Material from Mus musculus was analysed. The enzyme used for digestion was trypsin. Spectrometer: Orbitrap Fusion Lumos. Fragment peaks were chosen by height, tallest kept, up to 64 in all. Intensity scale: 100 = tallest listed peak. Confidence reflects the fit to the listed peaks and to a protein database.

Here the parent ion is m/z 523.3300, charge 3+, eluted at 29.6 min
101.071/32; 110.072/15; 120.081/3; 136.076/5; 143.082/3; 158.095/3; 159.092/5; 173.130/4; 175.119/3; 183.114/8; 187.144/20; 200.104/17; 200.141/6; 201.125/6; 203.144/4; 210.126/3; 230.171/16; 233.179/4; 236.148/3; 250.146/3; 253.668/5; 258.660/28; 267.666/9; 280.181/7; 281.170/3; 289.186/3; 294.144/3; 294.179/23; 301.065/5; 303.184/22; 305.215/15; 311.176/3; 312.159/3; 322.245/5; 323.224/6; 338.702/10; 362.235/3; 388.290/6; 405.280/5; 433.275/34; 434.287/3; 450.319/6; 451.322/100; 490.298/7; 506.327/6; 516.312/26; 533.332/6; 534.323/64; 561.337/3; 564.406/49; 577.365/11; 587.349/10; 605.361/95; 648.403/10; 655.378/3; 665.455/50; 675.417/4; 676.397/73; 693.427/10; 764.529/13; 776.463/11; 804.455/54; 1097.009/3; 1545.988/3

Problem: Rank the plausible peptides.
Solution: (+304.21)-QTAAQVTLK(+304.21) (high, 99%)

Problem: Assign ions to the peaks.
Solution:
101.071 → immonium Q
143.082 → int. AA
173.130 → int. VT-CO
183.114 → int. VT-H2O
200.104 → int. AQ
201.125 → int. VT
305.215 → whole tag
405.280 → a1+
433.275 → b1+
451.322 → y1+
506.327 → a2+
516.312 → b2-H2O+
534.323 → b2+
564.406 → y2+
577.365 → a3+
587.349 → b3-H2O+
605.361 → b3+
648.403 → a4+
665.455 → y3+
676.397 → b4+
764.529 → y4+
776.463 → a5+
804.455 → b5+

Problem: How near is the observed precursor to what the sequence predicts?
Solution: By calculation the m/z is 523.3270, which means an error of +5.8 ppm.

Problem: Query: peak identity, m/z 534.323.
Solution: m/z 534.323 is labelled b2+, which refers to the first 2 residues (QT), charge 1+.